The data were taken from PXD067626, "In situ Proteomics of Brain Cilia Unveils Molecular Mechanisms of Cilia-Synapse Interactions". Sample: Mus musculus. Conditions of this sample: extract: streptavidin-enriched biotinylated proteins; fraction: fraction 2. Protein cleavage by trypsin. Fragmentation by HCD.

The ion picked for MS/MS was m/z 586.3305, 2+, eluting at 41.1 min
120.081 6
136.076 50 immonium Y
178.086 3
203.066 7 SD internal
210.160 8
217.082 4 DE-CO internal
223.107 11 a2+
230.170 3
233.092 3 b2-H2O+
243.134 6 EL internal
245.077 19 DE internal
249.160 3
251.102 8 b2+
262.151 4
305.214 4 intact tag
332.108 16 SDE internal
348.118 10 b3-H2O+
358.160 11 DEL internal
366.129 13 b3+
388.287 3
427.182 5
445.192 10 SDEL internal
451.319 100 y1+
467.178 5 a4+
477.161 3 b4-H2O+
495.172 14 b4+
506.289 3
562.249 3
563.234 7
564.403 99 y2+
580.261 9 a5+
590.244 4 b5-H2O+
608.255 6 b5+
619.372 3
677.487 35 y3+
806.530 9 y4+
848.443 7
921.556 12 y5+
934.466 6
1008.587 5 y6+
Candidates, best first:
1. YSDELLK(+304.21), probability 0.99
Elemental formula: C47[13C]7H87N9[15N]2O17; Theoretical neutral mass: 1170.6457 Da; Error: +0.6 ppm; Explained intensity: 88%; From protein: Queuosine 5'-phosphate N-glycosylase/hydrolase (QNG1, G3X8U3); Protein positions: 252-258; Protein's organism: Mus musculus; Observed mass: 1170.646 Da